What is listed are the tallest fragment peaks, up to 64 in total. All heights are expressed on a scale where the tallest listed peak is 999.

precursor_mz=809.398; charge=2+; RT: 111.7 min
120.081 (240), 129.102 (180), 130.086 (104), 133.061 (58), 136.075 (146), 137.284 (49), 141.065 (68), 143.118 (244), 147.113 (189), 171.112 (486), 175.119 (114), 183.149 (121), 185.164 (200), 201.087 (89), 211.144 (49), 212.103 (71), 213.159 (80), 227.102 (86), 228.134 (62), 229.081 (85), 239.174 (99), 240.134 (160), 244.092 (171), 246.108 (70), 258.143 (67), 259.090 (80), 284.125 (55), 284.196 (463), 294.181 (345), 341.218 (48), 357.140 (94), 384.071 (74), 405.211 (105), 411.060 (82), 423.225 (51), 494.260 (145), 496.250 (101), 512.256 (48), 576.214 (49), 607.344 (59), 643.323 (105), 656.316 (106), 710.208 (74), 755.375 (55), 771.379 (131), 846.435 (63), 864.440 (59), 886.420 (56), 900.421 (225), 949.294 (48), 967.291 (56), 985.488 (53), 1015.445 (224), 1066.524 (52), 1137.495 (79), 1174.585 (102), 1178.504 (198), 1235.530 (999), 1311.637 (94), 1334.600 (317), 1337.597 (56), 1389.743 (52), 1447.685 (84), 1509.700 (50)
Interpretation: AVLVGYDEQFSFSR (near certain)
Mods: none
Formula: C74H108N18O23
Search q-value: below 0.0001
Source protein: Chronophin (Pdxp, P60487)
Position in protein: 141-154
Taxon: Mus musculus
Identified fragments: {"120.081": "imm F", "136.075": "imm Y", "143.118": "a2+", "171.112": "b2+", "175.119": "y1+", "185.164": "internal VL-CO", "213.159": "internal VL", "284.196": "b3+", "496.250": "y4+", "643.323": "y5+", "771.379": "y6+", "900.421": "y7+", "1015.445": "y8+", "1178.504": "y9+", "1235.530": "y10+", "1334.600": "y11+", "1447.685": "y12+"}

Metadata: The sample derives from Mus musculus. Proteins were digested with trypsin. Data were collected with HCD fragmentation on Q Exactive Plus.